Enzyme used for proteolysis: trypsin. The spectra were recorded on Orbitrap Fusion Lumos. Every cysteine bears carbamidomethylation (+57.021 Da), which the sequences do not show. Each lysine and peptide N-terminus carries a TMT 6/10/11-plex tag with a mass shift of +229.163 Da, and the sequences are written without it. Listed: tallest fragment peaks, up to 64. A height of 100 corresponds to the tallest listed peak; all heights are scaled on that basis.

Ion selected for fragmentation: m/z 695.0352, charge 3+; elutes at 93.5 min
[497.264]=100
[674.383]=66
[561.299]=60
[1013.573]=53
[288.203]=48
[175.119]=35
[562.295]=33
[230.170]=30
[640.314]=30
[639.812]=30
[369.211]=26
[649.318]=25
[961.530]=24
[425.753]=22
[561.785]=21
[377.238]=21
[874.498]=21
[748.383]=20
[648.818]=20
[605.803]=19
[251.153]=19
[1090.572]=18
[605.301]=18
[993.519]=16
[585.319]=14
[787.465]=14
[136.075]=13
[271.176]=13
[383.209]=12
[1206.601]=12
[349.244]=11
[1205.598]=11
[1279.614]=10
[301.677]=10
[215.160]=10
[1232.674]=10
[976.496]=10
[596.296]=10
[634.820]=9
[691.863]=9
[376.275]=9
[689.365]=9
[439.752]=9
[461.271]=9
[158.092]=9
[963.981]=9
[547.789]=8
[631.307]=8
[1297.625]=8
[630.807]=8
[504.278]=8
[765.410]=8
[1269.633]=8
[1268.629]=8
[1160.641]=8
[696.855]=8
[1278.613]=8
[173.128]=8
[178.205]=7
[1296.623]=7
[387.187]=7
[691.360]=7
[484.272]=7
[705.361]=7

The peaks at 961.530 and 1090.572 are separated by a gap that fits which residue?
Gap of 129.042 observed, consistent with residue mass 129.043 for glutamate (E).

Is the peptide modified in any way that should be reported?
None.

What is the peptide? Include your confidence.
#1 RDTYIDESSIIGSELR (99%)

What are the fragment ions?
- 497.264: b6++
- 674.383: y6+
- 561.299: y5+
- 288.203: y2+
- 175.119: y1+
- 230.170: whole tag
- 640.314: b9-H2O++ isotope
- 639.812: b9-H2O++
- 649.318: b9++ isotope
- 961.530: y9+
- 561.785: b7++
- 874.498: y8+
- 748.383: b4-NH3+
- 648.818: b9++
- 605.803: b8++ isotope
- 251.153: b2++
- 1090.572: y10+
- 605.301: b8++
- 993.519: b6+
- 585.319: b3-NH3+
- 787.465: y7+
- 136.075: Imm-Y
- 271.176: y2-NH3+
- 383.209: b4++
- 1206.601: y11+ isotope
- 1205.598: y11+
- 1279.614: b9-H2O+ isotope
- 301.677: b3++
- 976.496: b6-NH3+
- 596.296: b8-H2O++
- 689.365: precursor-NH3+++
- 439.752: b5++
- 158.092: y1-NH3+
- 1297.625: b9+ isotope
- 504.278: y4+
- 765.410: b4+
- 1269.633: a9+ isotope
- 1268.629: a9+
- 1278.613: b9-H2O+
- 1296.623: b9+
- 387.187: int. IGSE
- 484.272: b2-NH3+
- 705.361: b10++

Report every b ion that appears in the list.
b2, b3, b4, b5, b6, b7, b8, b9 and b10.

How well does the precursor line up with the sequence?
With a calculated m/z of 695.0338, the error comes to +2.0 ppm.

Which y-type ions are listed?
y1, y2, y4, y5, y6, y7, y8, y9, y10 and y11.